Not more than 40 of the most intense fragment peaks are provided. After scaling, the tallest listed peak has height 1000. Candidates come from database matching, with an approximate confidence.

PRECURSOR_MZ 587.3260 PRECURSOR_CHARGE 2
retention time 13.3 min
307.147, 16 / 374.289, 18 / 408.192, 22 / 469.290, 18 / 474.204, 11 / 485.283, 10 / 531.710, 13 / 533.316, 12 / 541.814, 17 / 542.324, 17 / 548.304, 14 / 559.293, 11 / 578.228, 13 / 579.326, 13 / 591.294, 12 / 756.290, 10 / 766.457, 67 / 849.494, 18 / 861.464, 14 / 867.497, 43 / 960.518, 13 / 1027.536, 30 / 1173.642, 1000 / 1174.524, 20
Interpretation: GGVVRPTVTC[Carbamidomethyl]K
Assignment confidence: firm, 99%
Modified residues: carbamidomethylation on C10 | Chemical formula: C49H88N16O15S | Calculated mass: 1172.6336 Da | Explained intensity: 87% | Cleavages seen: 6 of 10 | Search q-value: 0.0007 | Precursor neutral mass: 1172.637 Da | Residues whose order the peaks leave open: G1-V3, P6-V8
Identified fragments: 307.147 (y(2)) | 408.192 (y(3)) | 469.290 (b(5)) | 766.457 (b(8)) | 849.494 (b(9)-H2O) | 861.464 (y(7)) | 867.497 (b(9)) | 960.518 (y(8)) | 1027.536 (b(10)) | 1173.642 (p)

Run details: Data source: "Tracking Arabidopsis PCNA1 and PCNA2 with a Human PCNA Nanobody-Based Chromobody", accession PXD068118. Species: Arabidopsis thaliana. Conditions of this sample: material: flower buds; genotype: pPCNA1-PCNA1-TagRFP expressing; treatment: pull-down with RFP-Trap; extract: formaldehyde cross-linked RFP-Trap immunoprecipitate. Enzyme used for proteolysis: trypsin. Instrument for these spectra: timsTOF Pro 2.